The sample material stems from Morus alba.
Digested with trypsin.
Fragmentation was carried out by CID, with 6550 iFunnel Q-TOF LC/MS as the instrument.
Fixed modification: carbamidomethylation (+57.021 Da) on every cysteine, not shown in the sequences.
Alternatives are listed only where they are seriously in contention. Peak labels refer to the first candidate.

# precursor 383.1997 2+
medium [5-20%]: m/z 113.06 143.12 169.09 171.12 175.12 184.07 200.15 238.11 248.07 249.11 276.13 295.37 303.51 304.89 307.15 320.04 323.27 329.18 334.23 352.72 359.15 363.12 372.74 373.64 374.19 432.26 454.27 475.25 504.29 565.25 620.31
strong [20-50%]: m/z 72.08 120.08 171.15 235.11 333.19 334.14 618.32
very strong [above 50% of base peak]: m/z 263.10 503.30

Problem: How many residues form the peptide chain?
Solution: The peptide has 7 residues.

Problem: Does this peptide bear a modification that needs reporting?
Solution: No, nothing to report.

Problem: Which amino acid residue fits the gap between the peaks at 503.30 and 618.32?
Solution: The interval measures 115.02 and matches aspartate (D), residue mass 115.03.

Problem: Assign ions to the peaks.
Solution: imm. V 72.08 | imm. F 120.08 | y1 175.12 | a2 235.11 | b2 263.10 | y3 333.19 | b3 334.14 | parent-H2O²⁺ 374.19 | y4 432.26 | y5 503.30 | y6 618.32

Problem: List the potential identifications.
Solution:
- FDAVASR: very high, 98%